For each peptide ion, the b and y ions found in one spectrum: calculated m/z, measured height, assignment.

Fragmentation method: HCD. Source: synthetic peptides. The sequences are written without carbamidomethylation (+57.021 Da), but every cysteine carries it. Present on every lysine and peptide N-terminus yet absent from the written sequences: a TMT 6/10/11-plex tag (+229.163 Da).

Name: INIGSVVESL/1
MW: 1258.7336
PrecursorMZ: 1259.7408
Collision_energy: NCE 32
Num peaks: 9
343.254 46 b1
457.297 86 b2
570.381 64 b3
627.403 43 b4
714.435 97 b5
813.503 100 b6
912.572 79 b7
1041.614 68 b8
1128.646 25 b9

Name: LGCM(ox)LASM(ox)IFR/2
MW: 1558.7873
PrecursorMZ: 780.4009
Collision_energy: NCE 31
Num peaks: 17
175.119 63 y1
322.187 10 y2
343.254 100 b1
400.276 23 b2
560.306 28 b3
669.339 15 y5
707.342 39 b4
740.376 54 y6
820.426 23 b5
853.460 18 y7
891.463 36 b6
978.495 19 b7
1125.530 20 b8
1160.526 12 y9
1217.548 30 y10
1238.615 17 b9
1385.683 12 b10

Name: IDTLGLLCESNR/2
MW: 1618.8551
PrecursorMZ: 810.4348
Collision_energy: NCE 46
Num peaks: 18
175.119 55 y1
289.162 10 y2
343.254 26 b1
376.194 31 y3
458.281 85 b2
505.237 9 y4
559.329 38 b3
665.267 7 y5
672.413 23 b4
729.434 100 b5
778.351 6 y6
842.518 33 b6
891.435 3 y7
948.457 9 y8
955.603 5 b7
1061.541 6 y9
1162.589 17 y10
1277.615 4 y11

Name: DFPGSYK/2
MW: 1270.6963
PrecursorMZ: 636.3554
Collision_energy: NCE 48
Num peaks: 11
345.197 100 b1
376.276 18 y1
492.266 16 b2
539.339 9 y2
589.318 3 b3
626.371 5 y3
646.340 4 b4
683.393 6 y4
733.372 3 b5
780.445 12 y5
927.514 2 y6

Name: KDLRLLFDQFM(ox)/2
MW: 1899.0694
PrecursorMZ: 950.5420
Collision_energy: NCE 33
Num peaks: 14
166.053 6 y1
313.122 5 y2
441.180 1 y3
542.866 2 b5++
587.428 4 b1
599.408 4 b6++
672.942 5 b7++
702.455 50 b2
730.456 100 b8++
794.485 17 b9++
815.539 1 b3
868.019 15 b10++
1198.629 8 y9
1459.904 2 b8

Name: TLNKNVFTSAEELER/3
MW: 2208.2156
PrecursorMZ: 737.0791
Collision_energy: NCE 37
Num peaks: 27
175.119 100 y1
304.162 16 y2
331.218 32 b1
417.246 26 y3
444.302 32 b2
458.305 16 b4++
515.326 74 b5++
546.288 26 y4
558.345 16 b3
564.861 63 b6++
638.395 42 b7++
688.919 26 b8++
732.435 26 b9++
746.368 11 y6
767.953 21 b10++
826.446 11 y12++
832.475 53 b11++
833.400 21 y7
883.468 21 y13++
896.996 53 b12++
934.448 32 y8
940.010 21 y14++
953.538 11 b13++
1018.059 37 b14++
1081.516 47 y9
1180.584 11 y10
1294.627 16 y11